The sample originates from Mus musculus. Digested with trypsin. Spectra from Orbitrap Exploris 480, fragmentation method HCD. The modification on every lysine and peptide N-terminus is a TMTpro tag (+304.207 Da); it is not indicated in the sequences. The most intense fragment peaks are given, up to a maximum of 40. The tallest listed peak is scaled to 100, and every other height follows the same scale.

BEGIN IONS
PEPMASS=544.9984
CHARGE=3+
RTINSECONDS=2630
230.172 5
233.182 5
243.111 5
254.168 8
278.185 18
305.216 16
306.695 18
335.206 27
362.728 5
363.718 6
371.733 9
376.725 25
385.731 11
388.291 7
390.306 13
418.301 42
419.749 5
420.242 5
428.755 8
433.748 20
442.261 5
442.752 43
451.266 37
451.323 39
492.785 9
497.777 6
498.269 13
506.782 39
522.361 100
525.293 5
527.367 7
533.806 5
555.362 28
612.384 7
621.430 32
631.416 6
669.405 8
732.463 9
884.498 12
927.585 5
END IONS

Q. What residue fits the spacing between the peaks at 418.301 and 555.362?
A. The difference is 137.061, which corresponds to histidine (H), residue mass 137.059.

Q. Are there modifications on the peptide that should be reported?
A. No reportable modification.

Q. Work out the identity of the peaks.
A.
y2	522.361
b6^2	442.752
b1	418.301
y1	451.323
b7^2	506.782
y3	621.430
b2	555.362
b4^2	335.206
b5-H2O^2	376.725
b6-H2O^2	433.748
b2^2	278.185
b3^2	306.695
intact tag	305.216
b7-NH3^2	498.269
a1	390.306
b6	884.498
b5^2	385.731
y4-NH3	732.463
b4	669.405
a2	527.367
b3	612.384
b7-H2O^2	497.777
internal NQ	243.111

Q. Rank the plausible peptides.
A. IHGGTNQVAK
Estimated probability: 0.99

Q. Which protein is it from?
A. Transcriptional-regulating factor 1 (Trerf1, Q8BXJ2), residues 1042 to 1051.